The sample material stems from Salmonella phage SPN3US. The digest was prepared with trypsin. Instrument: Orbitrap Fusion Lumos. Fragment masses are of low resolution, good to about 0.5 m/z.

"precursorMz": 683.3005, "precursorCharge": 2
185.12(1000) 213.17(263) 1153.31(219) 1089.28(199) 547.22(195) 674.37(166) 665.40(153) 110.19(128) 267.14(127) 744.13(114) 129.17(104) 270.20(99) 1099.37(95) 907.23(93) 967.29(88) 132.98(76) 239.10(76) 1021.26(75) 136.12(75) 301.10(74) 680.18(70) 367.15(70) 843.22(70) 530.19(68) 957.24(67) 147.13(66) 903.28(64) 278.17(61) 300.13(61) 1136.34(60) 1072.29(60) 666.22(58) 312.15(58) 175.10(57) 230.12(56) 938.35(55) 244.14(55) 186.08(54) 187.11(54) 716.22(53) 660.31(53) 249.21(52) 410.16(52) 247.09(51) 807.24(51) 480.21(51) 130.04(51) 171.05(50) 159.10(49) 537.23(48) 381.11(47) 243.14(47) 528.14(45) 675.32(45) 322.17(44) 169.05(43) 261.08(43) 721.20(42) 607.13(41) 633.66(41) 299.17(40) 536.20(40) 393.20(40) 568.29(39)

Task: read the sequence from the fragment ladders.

Precursor: m/z 683.3005; charge: 2+; neutral mass: 1364.586 Da.

y ions, from the C-terminus, starting at water plus a proton (19.018):
y1 132.98: +113.96 = N
y2 247.09: +114.11 = N
y3 410.16: +163.07 = Y
y4 547.22: +137.06 = H
y5 660.31: +113.09 = L/I
y6 807.24: +146.93 = maybe F, or M(+15.99)
y7 967.29: +160.05 = C(+57.02)
y? 1153.31: +186.02 = perhaps W, or A + D, or E + G, or S + V (order unknown)
MH+ - last y ion: 212.28 = perhaps D + P, or L/I + V (order unknown)

The b-ion series, read from the N-terminus, with a start of 1.007 (one proton):
b2 213.17: +212.16 = perhaps D + P, or L/I + V (order unknown)
b3 270.20: +57.03 = G

The complement of y 967.29 lies 129.11 from b 270.20: E

What the steps support is <212.16>GEC[Carbamidomethyl]<146.93>LHYNN; they leave the rest open. I and L are not distinguished.

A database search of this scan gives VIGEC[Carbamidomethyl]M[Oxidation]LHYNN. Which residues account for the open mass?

VI accounts for the 212.16 gap (calc. 212.152).
M[Oxidation] accounts for the 146.93 gap (calc. 147.035).
The peptide's calculated mass is 1364.585 Da.

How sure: 0.99
Fragment annotation:
immonium H: 110.19
y1: 132.98
immonium Y: 136.12
a2: 185.12
b2: 213.17
y2-NH3: 230.12
y2: 247.09
b3: 270.20
b4-H2O: 381.11
y3-NH3: 393.20
y3: 410.16
y4-NH3: 530.19
y4: 547.22
y5: 660.31
prec-H2O++: 674.37
y6: 807.24
b8-H2O: 938.35
y7: 967.29
y9-NH3: 1136.34
y9: 1153.31